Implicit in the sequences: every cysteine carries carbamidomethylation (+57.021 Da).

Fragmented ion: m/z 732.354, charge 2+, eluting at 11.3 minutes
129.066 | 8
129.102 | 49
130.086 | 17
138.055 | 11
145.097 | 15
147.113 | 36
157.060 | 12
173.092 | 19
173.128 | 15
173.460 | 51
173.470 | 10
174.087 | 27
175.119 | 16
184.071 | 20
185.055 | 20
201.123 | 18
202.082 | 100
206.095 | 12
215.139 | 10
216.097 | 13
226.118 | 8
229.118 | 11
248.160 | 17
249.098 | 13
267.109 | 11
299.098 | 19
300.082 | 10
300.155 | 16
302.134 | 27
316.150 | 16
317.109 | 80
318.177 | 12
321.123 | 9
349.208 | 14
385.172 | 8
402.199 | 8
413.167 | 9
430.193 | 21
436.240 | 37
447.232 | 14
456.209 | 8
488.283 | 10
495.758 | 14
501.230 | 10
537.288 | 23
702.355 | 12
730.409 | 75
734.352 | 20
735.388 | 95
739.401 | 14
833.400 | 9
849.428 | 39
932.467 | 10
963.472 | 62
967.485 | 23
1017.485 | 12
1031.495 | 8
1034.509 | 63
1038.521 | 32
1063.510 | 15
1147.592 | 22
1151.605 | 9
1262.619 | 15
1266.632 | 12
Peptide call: NSDLANNPTTSTTK - 99%
Calculated mass: 1462.6900 Da | Backbone bonds with an ion: 11 of 13 | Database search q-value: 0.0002 | Residues whose order the peaks leave open: N1-S2, P8-T9
Peak labels: y1-H2O at 129.102, y1-NH3 at 130.086, y1 at 147.113, a2 at 174.087, b2-H2O at 184.071, b2-NH3 at 185.055, int DL-CO at 201.123, b2 at 202.082, int DL at 229.118, y2 at 248.160, b3-H2O at 299.098, b3-NH3 at 300.082, int DLA at 300.155, int SDL at 316.150, b3 at 317.109, y3 at 349.208, a4 at 402.199, b4-NH3 at 413.167, b4 at 430.193, y4 at 436.240, b5 at 501.230, y5 at 537.288, y7 at 735.388, y8 at 849.428, y9 at 963.472, y10-NH3 at 1017.485, y10 at 1034.509, y11 at 1147.592, y12 at 1262.619

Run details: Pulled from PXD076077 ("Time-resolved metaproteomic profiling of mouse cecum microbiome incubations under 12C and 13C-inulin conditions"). Digest: trypsin. MS2 spectra: HCD, acquired on Orbitrap Fusion.